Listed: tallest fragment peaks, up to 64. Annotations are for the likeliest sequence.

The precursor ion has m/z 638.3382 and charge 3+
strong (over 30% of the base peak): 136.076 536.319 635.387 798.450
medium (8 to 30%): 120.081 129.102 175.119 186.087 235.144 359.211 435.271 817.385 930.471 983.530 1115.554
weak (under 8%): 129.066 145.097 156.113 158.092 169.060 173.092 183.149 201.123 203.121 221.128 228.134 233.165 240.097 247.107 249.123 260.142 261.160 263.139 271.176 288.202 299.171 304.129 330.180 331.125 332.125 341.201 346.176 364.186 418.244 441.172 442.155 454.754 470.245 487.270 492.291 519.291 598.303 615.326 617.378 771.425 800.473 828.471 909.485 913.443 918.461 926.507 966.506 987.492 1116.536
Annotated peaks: 120.081 immonium F; 136.076 immonium Y; 158.092 y1-NH3; 175.119 y1; 186.087 internal GQ; 201.123 internal VT; 221.128 internal TF-CO; 228.134 internal VQ; 233.165 internal FL-CO; 235.144 internal YV-CO; 249.123 internal TF; 260.142 b2; 261.160 internal FL; 263.139 internal YV; 271.176 y2-NH3; 288.202 y2; 299.171 internal LGQ; 331.125 internal QSD; 341.201 b3-H2O; 346.176 internal YVT-H2O; 359.211 b3; 364.186 internal YVT; 418.244 y3-NH3; 435.271 y3; 454.754 y7-H2O^2; 470.245 b4-NH3; 487.270 b4; 519.291 y4-NH3; 536.319 y4; 598.303 b5-NH3; 615.326 b5; 617.378 y5-H2O; 635.387 y5; 798.450 y6; 817.385 b7; 909.485 y7-NH3; 913.443 b8-NH3; 926.507 y7; 930.471 b8; 966.506 y8-NH3; 983.530 y8; 987.492 b9; 1115.554 b10
Sequence: KMVQQSDLGQYVTFLR
ID confidence: 99%
Mods: none
Precursor error: +2.7 ppm
Share of listed intensity explained: 86%
Bond coverage: 13 of 15
Taxon: Homo sapiens
Measured neutral mass: 1911.993 Da
Order not shown by the fragments: K1-M2, S6-D7

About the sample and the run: organism=Homo sapiens. The digest was prepared with trypsin. The technique used to fragment the peptides was HCD.